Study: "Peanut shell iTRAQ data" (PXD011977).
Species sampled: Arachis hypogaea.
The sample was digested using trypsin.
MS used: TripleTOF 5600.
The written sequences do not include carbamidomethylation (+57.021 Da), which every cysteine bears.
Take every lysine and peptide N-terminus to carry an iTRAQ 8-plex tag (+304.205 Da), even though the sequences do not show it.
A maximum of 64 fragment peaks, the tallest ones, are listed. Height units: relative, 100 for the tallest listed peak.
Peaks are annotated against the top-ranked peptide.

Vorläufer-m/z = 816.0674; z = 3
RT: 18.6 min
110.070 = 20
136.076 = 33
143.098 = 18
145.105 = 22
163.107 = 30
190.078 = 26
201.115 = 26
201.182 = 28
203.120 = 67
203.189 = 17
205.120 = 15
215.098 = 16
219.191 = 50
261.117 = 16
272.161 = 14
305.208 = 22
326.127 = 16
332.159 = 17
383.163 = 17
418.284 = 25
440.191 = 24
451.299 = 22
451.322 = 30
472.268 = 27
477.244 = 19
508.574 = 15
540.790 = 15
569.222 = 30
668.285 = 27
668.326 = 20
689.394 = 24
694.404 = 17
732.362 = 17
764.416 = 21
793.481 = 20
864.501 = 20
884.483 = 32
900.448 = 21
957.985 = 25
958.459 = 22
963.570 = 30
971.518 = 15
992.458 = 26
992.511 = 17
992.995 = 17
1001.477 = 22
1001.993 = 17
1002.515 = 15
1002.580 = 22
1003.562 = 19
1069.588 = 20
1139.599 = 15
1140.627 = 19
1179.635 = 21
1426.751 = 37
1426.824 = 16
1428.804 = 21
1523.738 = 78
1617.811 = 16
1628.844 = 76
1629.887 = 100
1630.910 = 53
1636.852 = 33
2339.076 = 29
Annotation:
m/z 190.078: y2
m/z 261.117: y3
m/z 332.159: y4
m/z 884.483: b6
m/z 971.518: b7
m/z 1523.738: b12
m/z 900.448: b14^2
m/z 1001.477: b16^2
m/z 992.458: b16-H2O^2
m/z 110.070: immonium H
m/z 136.076: immonium Y
Candidate: IGGTNHSHATQDLYDSIAAGN [0.85] or something unlisted [0.15]
Mods: only the fixed ones
Precursor error: -1.0 ppm
Share of listed intensity explained: 18%
Backbone bonds with an ion: 8 of 20
From protein: Catalase (Ahy_A08g037744, A0A445BRP0)
Organism: Arachis hypogaea
Measured neutral mass: 2445.180 Da
Residues whose order the peaks leave open: I1-H6, H8-D12, L13-Y14, D15-S16, G20-N21